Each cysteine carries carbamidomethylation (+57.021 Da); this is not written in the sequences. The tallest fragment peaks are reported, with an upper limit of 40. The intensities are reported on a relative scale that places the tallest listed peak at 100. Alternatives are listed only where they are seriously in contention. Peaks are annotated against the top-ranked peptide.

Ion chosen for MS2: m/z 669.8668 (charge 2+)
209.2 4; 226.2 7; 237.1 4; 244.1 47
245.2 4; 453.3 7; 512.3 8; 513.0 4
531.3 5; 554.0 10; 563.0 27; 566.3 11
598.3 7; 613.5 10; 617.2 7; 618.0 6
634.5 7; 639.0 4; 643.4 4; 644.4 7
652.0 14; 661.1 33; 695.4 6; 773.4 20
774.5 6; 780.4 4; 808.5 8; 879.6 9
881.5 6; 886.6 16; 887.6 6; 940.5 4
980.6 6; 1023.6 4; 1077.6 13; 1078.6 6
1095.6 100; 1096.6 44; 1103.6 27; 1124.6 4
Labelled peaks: b10+ 1095.6 | y2+ 244.1 | b10+ M+1 1096.6 | p-H2O++ 661.1 | y10++ 563.0 | y7+ 773.4 | y8+ 886.6 | b10-H2O+ 1077.6 | b5+ 566.3 | y10-H2O++ 554.0 | y11++ 613.5 | b8+ 879.6 | y9++ 512.3 | b7+ 808.5 | y2-H2O+ 226.2 | b4+ 453.3 | y6+ 644.4 | y8+ M+1 887.6 | b9+ 980.6 | b6+ 695.4 | y7+ M+1 774.5 | y5+ 531.3 | y9+ 1023.6 | y10+ 1124.6 | a7+ 780.4
Possible peptides:
* ITTHIELATDPK - 0.99
PTMs: none | Elemental formula: C59H99N15O20 | Monoisotopic mass: 1337.7191 Da | Share of listed intensity explained: 79% | Backbone bonds with an ion: 10 of 11 | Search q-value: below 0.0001 | Neutral mass: 1337.719 Da | Order not shown by the fragments: P11-K12

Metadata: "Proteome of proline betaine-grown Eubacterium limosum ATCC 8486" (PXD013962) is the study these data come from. Organism: Eubacterium limosum. Conditions of this sample: strain: ATCC 8486; material: cells; medium: defined medium with 50 mM proline betaine; treatment: growth substrate proline betaine. Digest: trypsin. The measurements were made on Orbitrap Fusion. Fragments were measured at unit resolution, so match them within 0.5 m/z.